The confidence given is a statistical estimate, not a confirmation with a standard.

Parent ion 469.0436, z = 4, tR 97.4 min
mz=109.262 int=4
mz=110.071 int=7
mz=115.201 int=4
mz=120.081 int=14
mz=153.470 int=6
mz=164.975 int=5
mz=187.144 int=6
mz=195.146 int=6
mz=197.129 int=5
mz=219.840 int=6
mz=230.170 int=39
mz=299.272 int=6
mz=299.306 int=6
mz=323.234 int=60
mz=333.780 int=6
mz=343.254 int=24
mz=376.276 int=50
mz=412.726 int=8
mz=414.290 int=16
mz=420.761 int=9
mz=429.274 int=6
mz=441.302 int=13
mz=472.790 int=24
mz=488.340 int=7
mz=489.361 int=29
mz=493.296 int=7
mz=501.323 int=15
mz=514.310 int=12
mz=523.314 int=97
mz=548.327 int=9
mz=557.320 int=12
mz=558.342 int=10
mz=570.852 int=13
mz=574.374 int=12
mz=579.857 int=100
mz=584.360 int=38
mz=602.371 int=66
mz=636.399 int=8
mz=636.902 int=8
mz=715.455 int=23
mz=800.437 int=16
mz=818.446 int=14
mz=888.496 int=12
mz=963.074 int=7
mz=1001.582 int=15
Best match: [+229.1629]-IASTILTSPDLRK[+229.1629] (secure, 99%)
Modified residues: a TMT 6/10/11-plex tag on the N-terminus and a TMT 6/10/11-plex tag on K13; Share of listed intensity explained: 72%; Backbone bonds with an ion: 10 of 12; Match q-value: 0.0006; Protein match: Aspartate aminotransferase (GOT2, A0ABI7W0V2); Species: Felis catus
Peak annotations: {"tag ion": 230.17, "y_3++": 323.23, "b_1": 343.25, "y_1": 376.28, "b_2": 414.29, "y_5-NH3++": 420.76, "y_5++": 429.27, "y_6++": 472.79, "b_3": 501.32, "y_7-H2O++": 514.31, "y_7++": 523.31, "y_8-H2O++": 570.85, "a_4": 574.37, "y_8++": 579.86, "b_4-H2O": 584.36, "b_4": 602.37, "y_9++": 636.40, "y_9++ iso1": 636.90, "b_5": 715.46}

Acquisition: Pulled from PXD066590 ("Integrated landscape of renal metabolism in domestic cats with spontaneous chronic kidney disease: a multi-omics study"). This sample is of Felis catus origin. Sample details: material: kidney medulla. The digestion used trypsin. Run on Orbitrap Fusion Lumos.